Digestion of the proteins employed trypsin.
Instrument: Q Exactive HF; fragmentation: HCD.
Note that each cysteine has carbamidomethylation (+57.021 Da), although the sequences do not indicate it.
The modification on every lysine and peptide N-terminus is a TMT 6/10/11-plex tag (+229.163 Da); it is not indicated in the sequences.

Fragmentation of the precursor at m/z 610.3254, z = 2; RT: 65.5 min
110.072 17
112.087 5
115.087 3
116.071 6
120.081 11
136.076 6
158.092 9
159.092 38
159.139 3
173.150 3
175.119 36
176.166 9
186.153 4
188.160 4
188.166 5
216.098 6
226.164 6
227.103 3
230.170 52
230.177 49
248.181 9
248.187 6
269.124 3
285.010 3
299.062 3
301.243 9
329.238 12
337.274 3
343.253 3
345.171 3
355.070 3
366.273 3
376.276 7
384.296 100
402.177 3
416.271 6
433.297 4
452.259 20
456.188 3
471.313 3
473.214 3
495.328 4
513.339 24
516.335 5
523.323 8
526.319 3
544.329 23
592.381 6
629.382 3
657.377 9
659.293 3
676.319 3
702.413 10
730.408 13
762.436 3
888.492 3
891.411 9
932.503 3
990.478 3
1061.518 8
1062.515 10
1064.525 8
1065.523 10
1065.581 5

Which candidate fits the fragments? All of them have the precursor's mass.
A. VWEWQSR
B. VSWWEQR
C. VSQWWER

Selected: C, VSQWWER. Matches (b and y ions) = 3 for A, 4 for B and 7 for C.

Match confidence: near certain, 98%
Peaks accounted for:
- y1 +R, 175.119
- y4 +WWE, 676.319
- y6 +SQ, 891.411
- b1 +V, 329.238
- b2 +S, 416.271
- b3 +Q, 544.329
- b4 +W, 730.408
- y1-NH3, 158.092
- y3-NH3, 473.214
- y4-NH3, 659.293
- b3-H2O, 526.319
- a1, 301.243
- a3, 516.335
- a4, 702.413
- SQW internal, 402.177
- imm. R-NH3, 112.087
- imm. W, 159.092
- intact tag, 230.170